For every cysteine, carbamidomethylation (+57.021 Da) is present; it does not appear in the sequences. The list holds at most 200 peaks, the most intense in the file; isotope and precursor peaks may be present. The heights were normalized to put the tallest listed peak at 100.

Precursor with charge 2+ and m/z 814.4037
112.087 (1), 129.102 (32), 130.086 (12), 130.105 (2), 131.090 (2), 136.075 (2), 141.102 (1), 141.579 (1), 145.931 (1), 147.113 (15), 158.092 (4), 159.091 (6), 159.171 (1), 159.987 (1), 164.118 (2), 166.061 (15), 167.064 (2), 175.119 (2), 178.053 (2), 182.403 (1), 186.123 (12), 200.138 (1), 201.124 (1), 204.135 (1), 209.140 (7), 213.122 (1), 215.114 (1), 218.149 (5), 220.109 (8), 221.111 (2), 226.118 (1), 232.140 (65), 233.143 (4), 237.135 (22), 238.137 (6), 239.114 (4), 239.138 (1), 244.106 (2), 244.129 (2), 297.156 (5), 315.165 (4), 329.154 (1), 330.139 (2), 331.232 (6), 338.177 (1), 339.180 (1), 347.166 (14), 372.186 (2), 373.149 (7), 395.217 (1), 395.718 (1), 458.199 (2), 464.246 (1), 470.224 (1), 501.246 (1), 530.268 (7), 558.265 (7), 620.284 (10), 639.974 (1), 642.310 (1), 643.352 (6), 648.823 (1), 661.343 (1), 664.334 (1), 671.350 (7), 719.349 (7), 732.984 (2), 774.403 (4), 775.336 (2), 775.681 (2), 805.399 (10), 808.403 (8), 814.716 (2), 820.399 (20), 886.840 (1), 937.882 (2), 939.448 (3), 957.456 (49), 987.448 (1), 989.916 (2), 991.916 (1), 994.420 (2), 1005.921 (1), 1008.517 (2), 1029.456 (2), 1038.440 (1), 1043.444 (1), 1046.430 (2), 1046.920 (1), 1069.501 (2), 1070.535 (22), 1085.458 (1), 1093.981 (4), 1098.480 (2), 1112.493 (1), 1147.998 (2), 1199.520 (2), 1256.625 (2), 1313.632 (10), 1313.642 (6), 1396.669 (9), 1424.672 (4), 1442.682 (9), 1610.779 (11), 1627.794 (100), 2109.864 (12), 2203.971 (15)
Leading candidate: GKEGWIHTVCIN[Deamidated]GR (confident, 99%)
PTMs: deamidation on N12 | Molecular formula: C70H110N22O21S | Theoretical neutral mass: 1626.7937 Da | Precursor mass error: -0.5 ppm | Explained intensity: 62% | Bonds covered: 11 of 13 | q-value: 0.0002 | Protein: Complement factor H (CFH, P08603) | Protein positions: 783-796 | Order not fixed by the main ion series: G1-K2, C10-I11
Fragment ions:
y1 +R: 175.119
y2 +G: 232.140
y3 +N[Deamidated]: 347.166
y5 +CI: 620.284
y6 +V: 719.349
y7 +T: 820.399
y8 +H: 957.456
y9 +I: 1070.535
y10 +W: 1256.625
y11 +G: 1313.642
y12 +E: 1442.682
b2 +GK: 186.123
b3 +E: 315.165
b4 +G: 372.186
b5 +W: 558.265
b6 +I: 671.350
b7 +H: 808.403
b9 +TV: 1008.517
b12 +CIN[Deamidated]: 1396.669
y1-NH3: 158.092
y2-NH3: 215.114
y3-H2O: 329.154
y3-NH3: 330.139
y8-H2O: 939.448
y8-H2O²⁺: 470.224
y12-H2O: 1424.672
b3-H2O: 297.156
a5: 530.268
a6: 643.352
precursor-H2O²⁺: 805.399
precursor: 1627.794
int. TV: 201.124
int. HT: 239.114
int. GW: 244.106
int. EGW: 373.149
int. KEGW: 501.246
Imm-R-NH3: 112.087
Imm-W: 159.091
y2 isotope: 233.143

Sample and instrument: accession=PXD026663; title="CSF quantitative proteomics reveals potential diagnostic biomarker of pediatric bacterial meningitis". Sampled organism(s): Homo sapiens. Experimental condition: material: cerebrospinal fluid. The proteins had been digested by trypsin. The measurements were made on Q Exactive. The software merged each recognised isotope cluster into one peak at charge 1.